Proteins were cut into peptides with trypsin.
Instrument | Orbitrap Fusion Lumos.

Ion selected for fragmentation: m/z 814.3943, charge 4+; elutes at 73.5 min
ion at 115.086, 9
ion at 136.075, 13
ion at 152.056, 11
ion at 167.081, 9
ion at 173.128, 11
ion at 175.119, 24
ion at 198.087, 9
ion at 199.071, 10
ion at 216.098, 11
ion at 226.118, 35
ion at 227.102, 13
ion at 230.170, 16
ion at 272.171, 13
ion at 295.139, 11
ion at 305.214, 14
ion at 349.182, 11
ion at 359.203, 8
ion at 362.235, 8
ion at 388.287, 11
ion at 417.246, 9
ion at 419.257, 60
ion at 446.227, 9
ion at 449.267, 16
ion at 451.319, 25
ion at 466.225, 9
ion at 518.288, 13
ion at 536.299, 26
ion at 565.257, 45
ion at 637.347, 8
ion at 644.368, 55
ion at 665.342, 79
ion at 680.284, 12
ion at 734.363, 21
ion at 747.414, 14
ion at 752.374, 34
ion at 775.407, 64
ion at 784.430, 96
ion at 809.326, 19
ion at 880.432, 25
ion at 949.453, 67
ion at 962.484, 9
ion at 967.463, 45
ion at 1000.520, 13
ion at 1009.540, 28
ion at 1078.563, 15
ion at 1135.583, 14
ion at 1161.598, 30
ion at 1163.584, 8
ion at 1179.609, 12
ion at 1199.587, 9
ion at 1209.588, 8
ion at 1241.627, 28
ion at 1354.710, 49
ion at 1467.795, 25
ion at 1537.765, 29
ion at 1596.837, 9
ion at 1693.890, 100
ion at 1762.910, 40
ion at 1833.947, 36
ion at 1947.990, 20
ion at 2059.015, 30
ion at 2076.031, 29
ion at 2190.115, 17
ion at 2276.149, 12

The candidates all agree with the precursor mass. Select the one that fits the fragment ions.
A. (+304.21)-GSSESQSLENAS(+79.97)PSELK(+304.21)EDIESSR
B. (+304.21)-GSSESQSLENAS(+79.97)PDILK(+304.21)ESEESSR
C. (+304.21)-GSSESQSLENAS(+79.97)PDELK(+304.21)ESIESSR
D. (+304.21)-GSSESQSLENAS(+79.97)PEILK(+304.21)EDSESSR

D
Tally of matched b and y ions: 12 for A, 12 for B, 12 for C and 18 for D.

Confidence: almost certain
Fragment matches: y1 (175.119), internal-SQ-H2O (198.087), internal-SQ (216.098), internal-PE (227.102), cleaved tag (305.214), y3 (349.182), b1 (362.235), b2 (449.267), b3-H2O (518.288), b3 (536.299), y5 (565.257), a4 (637.347), b4 (665.342), y6 (680.284), b5-H2O (734.363), b5 (752.374), y7 (809.326), b6 (880.432), b7-H2O (949.453), b7 (967.463), b9 (1209.588), y8 (1241.627), y9 (1354.710), y10 (1467.795), y11 (1596.837), y12 (1693.890), y13-H3PO4 (1762.910), y14-H3PO4 (1833.947), y15-H3PO4 (1947.990), y17-H3PO4 (2190.115)